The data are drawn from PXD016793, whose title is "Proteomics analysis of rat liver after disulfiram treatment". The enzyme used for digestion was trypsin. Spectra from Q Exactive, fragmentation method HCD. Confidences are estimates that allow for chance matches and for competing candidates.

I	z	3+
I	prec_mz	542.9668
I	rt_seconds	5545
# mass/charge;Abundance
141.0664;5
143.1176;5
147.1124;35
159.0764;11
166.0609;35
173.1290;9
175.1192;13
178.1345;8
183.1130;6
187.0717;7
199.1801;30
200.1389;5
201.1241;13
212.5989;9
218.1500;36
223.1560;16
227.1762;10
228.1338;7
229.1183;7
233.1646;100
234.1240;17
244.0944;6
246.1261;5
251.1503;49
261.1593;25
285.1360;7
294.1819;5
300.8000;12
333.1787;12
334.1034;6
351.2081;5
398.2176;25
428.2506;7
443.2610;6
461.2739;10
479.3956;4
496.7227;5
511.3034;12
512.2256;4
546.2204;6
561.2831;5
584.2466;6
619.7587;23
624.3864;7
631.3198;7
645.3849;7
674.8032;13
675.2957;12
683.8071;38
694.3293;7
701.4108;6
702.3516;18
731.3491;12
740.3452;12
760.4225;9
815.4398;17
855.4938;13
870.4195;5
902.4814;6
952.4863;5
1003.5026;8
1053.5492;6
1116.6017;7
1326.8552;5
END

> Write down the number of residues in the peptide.
Residue count: 14.

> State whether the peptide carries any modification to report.
No modifications to list.

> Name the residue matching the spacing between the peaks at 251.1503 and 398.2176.
It works out to 147.0673, which fits phenylalanine (F) (residue mass 147.0684).

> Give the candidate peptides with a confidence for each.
{"IHFLLNEDALKDAK": "99%"}

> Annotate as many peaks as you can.
y1	147.1124
y2	218.1500
y3	333.1787
y4	461.2739
y6	645.3849
y7	760.4225
y9	1003.5026
y10	1116.6017
b2	251.1503
b3	398.2176
b4	511.3034
b5	624.3864
b9	1053.5492
y2-H2O	200.1389
y2-NH3	201.1241
y4-H2O	443.2610
a2	223.1560
int. DALK	428.2506

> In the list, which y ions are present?
y1, y2, y3, y4, y6, y7, y9 and y10.

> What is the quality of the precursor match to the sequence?
The mass error is +0.5 ppm, as the calculated m/z is 542.9665.